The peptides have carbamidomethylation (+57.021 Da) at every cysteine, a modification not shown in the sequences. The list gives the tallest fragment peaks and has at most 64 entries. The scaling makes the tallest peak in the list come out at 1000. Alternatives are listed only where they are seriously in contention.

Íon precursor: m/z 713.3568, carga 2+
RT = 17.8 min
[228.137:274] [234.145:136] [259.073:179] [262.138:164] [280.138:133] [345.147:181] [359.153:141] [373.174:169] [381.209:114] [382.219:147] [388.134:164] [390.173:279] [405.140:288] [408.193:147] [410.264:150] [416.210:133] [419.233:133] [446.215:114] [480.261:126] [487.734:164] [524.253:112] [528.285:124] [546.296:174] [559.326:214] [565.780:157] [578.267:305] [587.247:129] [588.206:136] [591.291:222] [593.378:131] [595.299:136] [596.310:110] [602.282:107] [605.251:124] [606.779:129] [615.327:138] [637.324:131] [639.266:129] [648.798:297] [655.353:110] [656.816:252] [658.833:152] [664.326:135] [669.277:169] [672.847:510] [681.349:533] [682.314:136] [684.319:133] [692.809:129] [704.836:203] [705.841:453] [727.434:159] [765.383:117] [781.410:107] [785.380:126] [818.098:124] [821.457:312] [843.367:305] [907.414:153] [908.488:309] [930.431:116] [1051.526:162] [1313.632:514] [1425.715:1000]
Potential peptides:
- IM(+15.99)EQSPMIVFSK (confidence 90%)
Modified residues: oxidation on M2
Theoretical neutral mass: 1424.7044 Da
Error: -3.7 ppm
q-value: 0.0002
Observed mass: 1424.699 Da
Marked peaks: y_2 234.145 | y_3 381.209 | b_3 390.173 | b_5-H2O 587.247 | b_5 605.251 | y_11(2+) 656.816 | prec-NH3(2+) 704.836 | y_7 821.457 | y_8 908.488 | prec 1425.715

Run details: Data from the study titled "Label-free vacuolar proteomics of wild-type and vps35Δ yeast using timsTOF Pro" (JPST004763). Taxon: Saccharomyces cerevisiae. Experimental condition: strain: BY4741; material: isolated vacuoles; genotype: vps35 deletion; time: stationary phase. The protease here was trypsin. Instrument used: timsTOF Pro.